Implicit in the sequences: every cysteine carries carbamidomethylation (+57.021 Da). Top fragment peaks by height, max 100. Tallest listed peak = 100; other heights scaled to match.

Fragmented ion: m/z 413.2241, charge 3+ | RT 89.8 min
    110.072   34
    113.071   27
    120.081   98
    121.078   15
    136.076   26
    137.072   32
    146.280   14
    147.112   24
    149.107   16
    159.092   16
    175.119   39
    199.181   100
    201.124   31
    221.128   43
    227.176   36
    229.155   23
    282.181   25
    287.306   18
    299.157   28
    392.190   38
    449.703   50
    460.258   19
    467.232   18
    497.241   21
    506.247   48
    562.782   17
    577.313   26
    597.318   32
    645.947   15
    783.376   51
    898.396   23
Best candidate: ILLDGEHGIDR - 99%
Modified residues: none
Precursor error: +3.4 ppm
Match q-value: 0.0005
Observed mass: 1236.650 Da
Residues whose order the peaks leave open: G5-E6, G8-D10
Matched peaks: 110.072 = immonium H, 175.119 = y1, 199.181 = a2, 227.176 = b2, 299.157 = y5(2+), 392.190 = y7(2+), 449.703 = y8(2+), 460.258 = y4, 497.241 = y9-H2O(2+), 506.247 = y9(2+), 562.782 = y10(2+), 597.318 = y5, 783.376 = y7, 898.396 = y8

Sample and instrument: Taxon: Physcomitrium patens. The sample: material: protonema; treatment: low light; mixed genotypes: wild type background (plastid roGFP2 sensor line) and gr1 knockout. Digested with trypsin. The measurements used Q Exactive as the mass spectrometer and HCD for fragmentation.